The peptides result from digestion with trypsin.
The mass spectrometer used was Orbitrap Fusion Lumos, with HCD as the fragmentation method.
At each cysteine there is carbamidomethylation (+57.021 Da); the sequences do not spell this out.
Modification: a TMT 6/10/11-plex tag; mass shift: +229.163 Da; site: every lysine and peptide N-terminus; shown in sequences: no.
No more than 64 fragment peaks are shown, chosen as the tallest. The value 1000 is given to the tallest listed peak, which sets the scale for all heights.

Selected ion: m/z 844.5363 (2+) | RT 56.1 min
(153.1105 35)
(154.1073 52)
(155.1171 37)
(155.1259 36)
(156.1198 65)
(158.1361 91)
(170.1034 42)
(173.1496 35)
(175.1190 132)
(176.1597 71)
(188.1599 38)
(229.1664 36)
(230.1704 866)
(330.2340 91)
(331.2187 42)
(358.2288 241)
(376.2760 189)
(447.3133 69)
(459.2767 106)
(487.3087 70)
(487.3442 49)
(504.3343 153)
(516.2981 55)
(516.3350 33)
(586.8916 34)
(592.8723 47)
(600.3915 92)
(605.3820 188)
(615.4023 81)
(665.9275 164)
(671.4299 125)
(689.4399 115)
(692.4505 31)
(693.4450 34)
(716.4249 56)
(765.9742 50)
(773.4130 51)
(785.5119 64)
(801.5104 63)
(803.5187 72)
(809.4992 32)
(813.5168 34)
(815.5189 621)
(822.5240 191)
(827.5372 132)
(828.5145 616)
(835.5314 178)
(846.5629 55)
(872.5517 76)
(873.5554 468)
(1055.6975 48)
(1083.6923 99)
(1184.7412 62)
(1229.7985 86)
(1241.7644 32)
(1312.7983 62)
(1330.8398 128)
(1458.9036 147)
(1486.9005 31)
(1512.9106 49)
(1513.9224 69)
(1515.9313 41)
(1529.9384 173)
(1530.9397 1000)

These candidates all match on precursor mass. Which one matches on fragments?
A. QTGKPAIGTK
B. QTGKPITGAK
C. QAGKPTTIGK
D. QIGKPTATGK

Candidate B, QTGKPITGAK. b and y ion matches: 12 for A, 19 for B, 5 for C and 7 for D.

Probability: 0.99
Ion assignments: y1 = 376.28 | y2 = 447.31 | y3 = 504.33 | y4 = 605.38 | y6 = 815.52 | y7 2+ = 586.89 | y8 = 1229.80 | y8 2+ = 615.40 | y9 = 1330.84 | y9 2+ = 665.93 | b1 = 358.23 | b2 = 459.28 | b3 = 516.30 | b4 = 873.56 | b6 = 1083.69 | b7 = 1184.74 | b7 2+ = 592.87 | b8 = 1241.76 | b9 = 1312.80 | y3-NH3 = 487.31 | a1 = 330.23 | a6 = 1055.70 | precursor-H2O 2+ = 835.53 | internal TGK = 516.34 | cleaved tag = 230.17